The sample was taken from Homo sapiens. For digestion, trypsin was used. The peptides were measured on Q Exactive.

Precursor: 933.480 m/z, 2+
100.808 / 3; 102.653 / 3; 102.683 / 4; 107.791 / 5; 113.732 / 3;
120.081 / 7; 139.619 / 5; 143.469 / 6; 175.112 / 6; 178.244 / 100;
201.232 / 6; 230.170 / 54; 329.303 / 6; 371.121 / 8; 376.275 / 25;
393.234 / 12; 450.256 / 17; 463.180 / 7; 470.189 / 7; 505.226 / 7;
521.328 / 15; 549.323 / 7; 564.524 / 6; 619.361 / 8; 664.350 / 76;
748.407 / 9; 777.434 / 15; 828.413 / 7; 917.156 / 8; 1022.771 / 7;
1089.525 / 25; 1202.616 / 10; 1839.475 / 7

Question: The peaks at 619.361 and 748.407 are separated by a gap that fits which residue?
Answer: A residue mass of 129.043, that of glutamate (E), matches the observed gap of 129.046.

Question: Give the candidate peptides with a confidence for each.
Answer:
* [TMT6plex]-YGVDIPEDENEK[TMT6plex]: 99%

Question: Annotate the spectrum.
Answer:
whole tag 230.17
y1 376.28
b1 393.23
b2 450.26
a3 521.33
b3 549.32
y3 619.36
b4 664.35
y4 748.41
b5 777.43
y7 1089.53
y8 1202.62

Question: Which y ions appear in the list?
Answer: y1, y3, y4, y7 and y8.

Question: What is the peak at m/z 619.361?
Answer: mz=619.361; ion=y3; description=the last 3 residues (NEK), charge 1+

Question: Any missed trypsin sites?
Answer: Missed sites: 0.